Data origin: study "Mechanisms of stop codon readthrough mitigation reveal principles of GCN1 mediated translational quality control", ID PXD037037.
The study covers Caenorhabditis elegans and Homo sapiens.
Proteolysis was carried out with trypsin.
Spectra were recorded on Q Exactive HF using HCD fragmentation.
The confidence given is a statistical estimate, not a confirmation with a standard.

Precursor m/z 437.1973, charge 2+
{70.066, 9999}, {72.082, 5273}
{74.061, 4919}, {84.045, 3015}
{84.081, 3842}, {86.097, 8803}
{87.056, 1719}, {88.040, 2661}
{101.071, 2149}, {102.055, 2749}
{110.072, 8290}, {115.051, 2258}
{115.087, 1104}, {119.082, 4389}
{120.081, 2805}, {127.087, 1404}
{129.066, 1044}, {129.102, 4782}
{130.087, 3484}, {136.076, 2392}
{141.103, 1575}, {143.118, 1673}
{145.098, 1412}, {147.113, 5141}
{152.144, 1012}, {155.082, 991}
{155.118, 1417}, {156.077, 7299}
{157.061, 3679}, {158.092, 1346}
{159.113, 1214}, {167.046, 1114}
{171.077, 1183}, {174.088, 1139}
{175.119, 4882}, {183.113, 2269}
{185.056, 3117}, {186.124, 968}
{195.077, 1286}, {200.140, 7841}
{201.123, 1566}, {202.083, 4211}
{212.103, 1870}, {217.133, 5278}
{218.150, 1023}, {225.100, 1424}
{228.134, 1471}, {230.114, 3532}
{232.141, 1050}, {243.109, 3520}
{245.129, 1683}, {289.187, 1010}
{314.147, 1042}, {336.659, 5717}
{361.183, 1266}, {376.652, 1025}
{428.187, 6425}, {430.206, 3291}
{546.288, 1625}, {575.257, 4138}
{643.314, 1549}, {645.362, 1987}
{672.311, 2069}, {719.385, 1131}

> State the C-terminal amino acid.
Residue: histidine (H).

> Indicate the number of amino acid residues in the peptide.
A total of 9 residues.

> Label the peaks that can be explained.
- y1, 156.077
- y2, 243.109
- y3, 314.147
- y5, 428.187
- y6, 575.257
- y7, 672.311
- y7^2, 336.659
- b2, 202.083
- y2-H2O, 225.100
- b2-NH3, 185.056
- a2, 174.088
- int. PFGGA, 430.206
- immonium P, 70.066
- immonium N, 87.056
- immonium H, 110.072
- immonium F, 120.081

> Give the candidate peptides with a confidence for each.
SNPFGGASH (prob. 99%)

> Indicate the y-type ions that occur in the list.
y1, y2, y3, y5, y6 and y7.

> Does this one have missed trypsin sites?
There are none.